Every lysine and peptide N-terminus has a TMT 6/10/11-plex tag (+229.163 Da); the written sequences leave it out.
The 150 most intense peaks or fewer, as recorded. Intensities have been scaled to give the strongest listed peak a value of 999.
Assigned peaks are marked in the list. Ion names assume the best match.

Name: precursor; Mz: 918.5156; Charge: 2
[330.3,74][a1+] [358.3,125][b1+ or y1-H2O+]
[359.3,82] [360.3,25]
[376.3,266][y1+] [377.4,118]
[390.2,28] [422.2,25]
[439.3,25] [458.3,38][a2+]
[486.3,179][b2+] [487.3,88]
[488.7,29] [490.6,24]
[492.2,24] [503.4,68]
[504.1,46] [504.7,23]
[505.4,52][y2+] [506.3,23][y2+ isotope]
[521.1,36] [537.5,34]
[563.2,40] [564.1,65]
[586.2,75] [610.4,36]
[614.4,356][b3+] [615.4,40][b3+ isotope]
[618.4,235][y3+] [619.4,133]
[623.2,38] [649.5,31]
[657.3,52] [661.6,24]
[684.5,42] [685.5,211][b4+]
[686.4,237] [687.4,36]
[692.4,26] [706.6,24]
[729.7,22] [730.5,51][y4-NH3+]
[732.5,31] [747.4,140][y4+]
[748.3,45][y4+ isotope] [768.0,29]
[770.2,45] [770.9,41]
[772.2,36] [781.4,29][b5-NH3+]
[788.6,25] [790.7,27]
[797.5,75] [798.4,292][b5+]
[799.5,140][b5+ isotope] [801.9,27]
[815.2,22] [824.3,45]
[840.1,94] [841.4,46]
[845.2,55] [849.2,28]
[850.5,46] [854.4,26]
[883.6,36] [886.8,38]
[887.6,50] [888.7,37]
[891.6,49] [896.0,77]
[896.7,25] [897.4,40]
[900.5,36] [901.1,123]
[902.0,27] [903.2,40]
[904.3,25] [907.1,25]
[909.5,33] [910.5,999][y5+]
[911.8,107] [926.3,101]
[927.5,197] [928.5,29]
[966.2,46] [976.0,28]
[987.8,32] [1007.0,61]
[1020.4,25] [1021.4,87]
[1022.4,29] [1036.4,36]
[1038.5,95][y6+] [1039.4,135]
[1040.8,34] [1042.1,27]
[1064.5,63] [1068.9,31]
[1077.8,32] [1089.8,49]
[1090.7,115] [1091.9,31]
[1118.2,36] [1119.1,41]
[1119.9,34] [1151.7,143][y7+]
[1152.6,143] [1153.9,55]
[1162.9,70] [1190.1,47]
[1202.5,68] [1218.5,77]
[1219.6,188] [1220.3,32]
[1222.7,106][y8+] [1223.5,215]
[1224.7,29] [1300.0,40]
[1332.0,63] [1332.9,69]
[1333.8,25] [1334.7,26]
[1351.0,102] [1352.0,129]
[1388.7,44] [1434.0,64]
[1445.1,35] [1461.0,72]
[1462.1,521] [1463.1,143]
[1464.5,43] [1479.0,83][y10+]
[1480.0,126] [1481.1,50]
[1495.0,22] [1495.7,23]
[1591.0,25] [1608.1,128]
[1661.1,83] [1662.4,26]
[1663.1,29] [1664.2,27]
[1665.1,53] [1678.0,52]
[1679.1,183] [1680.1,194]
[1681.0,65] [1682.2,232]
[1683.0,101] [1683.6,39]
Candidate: QQQALQYELEK
Confidence in the match: near certain
Modified residues: only the fixed ones
Monoisotopic mass: 1835.0195 Da
Cleavages seen: 10 of 10
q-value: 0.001
Neutral mass: 1835.017 Da

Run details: Proteins were cut into peptides with trypsin. Instrument and fragmentation method: Orbitrap Fusion Lumos, CID. Fragments were measured at unit resolution, so match them within 0.5 m/z.